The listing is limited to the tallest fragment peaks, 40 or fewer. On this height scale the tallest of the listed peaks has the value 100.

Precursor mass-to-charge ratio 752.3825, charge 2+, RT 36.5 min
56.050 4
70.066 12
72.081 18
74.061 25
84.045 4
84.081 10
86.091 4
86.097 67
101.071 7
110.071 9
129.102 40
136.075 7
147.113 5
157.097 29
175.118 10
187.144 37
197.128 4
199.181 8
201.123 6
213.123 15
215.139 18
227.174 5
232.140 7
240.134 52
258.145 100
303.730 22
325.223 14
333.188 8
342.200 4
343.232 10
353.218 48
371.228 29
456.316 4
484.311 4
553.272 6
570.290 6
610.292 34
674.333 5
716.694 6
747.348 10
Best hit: GVTIIDSAHGGYTGR (99%)
Mods: none; Error: +1.8 ppm; Share of listed intensity explained: 85%; Bonds covered: 10 of 14; Order not fixed by the main ion series: G1-V2, D6-A8, G11-Y12
Peak annotations:
| m/z | ion |
|---|---|
| 175.118 | y1 |
| 232.140 | y2 |
| 333.188 | y3 |
| 553.272 | y5 |
| 610.292 | y6 |
| 747.348 | y7 |
| 674.333 | y13^2+ |
| 157.097 | b2 |
| 258.145 | b3 |
| 371.228 | b4 |
| 484.311 | b5 |
| 240.134 | b3-18 |
| 353.218 | b4-18 |
| 129.102 | a2 |
| 343.232 | a4 |
| 456.316 | a5 |
| 187.144 | internal TI-28 |
| 197.128 | internal TI-18 |
| 199.181 | internal II-28 |
| 201.123 | internal VT |
| 215.139 | internal TI |
| 227.174 | internal II |
| 342.200 | internal IID |
| 72.081 | V immonium |
| 74.061 | T immonium |
| 86.097 | L/I immonium |
| 110.071 | H immonium |
| 136.075 | Y immonium |

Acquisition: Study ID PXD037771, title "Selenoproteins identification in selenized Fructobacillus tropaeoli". The material is from Fructobacillus tropaeoli. Sample conditions: strain: CRL 2034; material: cell-free extract; medium: MRSf; time: 24 h growth; extract: size-exclusion chromatography selenium peak fraction, trypsin digest. Cleaved with trypsin. The fragmentation method was HCD, and the measurements were made on Q Exactive HF.